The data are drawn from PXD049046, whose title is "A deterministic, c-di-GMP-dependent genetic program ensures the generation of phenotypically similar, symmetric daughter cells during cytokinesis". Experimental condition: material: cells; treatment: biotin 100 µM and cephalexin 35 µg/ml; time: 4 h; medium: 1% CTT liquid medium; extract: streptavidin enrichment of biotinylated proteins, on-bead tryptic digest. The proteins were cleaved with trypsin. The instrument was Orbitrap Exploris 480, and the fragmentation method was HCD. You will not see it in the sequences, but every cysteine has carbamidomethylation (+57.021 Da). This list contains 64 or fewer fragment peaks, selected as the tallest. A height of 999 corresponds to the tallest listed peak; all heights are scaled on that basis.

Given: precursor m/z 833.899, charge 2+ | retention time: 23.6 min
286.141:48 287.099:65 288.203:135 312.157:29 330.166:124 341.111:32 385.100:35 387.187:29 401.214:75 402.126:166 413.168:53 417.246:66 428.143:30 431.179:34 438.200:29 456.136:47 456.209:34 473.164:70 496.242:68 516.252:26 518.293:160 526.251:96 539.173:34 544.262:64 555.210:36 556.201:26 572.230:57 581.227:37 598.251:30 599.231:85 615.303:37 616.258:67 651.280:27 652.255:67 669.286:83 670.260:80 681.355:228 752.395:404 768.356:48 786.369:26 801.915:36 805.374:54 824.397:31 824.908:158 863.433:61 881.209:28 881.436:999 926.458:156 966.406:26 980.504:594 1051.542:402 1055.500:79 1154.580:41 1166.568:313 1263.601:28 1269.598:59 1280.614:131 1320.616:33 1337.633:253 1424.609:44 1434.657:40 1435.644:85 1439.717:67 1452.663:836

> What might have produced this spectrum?
TIN(+0.98)GNDAVEAYTELR [very strong, 99%]

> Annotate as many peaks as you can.
288.203 y(2)+ | 417.246 y(3)+ | 518.293 y(4)+ | 681.355 y(5)+ | 752.395 y(6)+ | 881.436 y(7)+ | 980.504 y(8)+ | 1051.542 y(9)+ | 1166.568 y(10)+ | 1280.614 y(11)+ | 1337.633 y(12)+ | 1452.663 y(13)+ | 330.166 b(3)+ | 387.187 b(4)+ | 616.258 b(6)+ | 786.369 b(8)+ | 863.433 y(7)-H2O+ | 1320.616 y(12)-NH3+ | 1434.657 y(13)-H2O+ | 1435.644 y(13)-NH3+ | 312.157 b(3)-H2O+ | 598.251 b(6)-H2O+ | 599.231 b(6)-NH3+ | 669.286 b(7)-H2O+ | 768.356 b(8)-H2O+ | 286.141 int. IN(+0.98)G | 287.099 int. N(+0.98)GN | 402.126 int. N(+0.98)GND